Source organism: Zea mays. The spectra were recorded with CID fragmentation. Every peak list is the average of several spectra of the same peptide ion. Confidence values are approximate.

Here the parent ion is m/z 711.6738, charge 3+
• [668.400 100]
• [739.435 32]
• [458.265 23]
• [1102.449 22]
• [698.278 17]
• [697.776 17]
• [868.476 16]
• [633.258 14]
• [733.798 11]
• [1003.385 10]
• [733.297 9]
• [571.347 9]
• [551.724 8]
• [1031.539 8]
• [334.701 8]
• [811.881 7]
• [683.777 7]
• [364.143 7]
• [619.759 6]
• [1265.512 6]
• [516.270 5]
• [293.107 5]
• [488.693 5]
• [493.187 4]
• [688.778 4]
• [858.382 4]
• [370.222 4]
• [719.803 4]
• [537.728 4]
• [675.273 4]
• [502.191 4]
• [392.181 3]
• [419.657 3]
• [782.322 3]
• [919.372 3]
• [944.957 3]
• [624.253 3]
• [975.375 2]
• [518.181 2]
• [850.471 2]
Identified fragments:
- 458.27: y(4)
- 571.35: y(5)
- 668.40: y(6)
- 334.70: y(6)²⁺
- 739.44: y(7)
- 370.22: y(7)²⁺
- 868.48: y(8)
- 1031.54: y(9)
- 516.27: y(9)²⁺
- 944.96: y(16)²⁺
- 518.18: b(4)
- 1003.39: b(8)
- 502.19: b(8)²⁺
- 1102.45: b(9)
- 551.72: b(9)²⁺
- 1265.51: b(10)
- 633.26: b(10)²⁺
- 697.78: b(11)²⁺
- 733.30: b(12)²⁺
- 850.47: y(8)-H2O
- 419.66: b(7)-H2O²⁺
- 493.19: b(8)-H2O²⁺
- 624.25: b(10)-H2O²⁺
- 688.78: b(11)-H2O²⁺
- 975.38: a(8)
- 293.11: int YE
- 364.14: int YEA
- 392.18: int VYE
- 698.28: b(11)²⁺ 13C
- 733.80: b(12)²⁺ 13C
Ranked matches:
1. N[Deamidated]EC[Carbamidomethyl]INHSFVYEAPLPVSR (high)
Mods: deamidation on N1 and carbamidomethylation on C3
Formula: C94H141N25O30S
Theoretical neutral mass: 2131.9997 Da
Matched intensity: 89%
Residues whose order the peaks leave open: N1-E2, C3-I4, N5-F8, P15-R18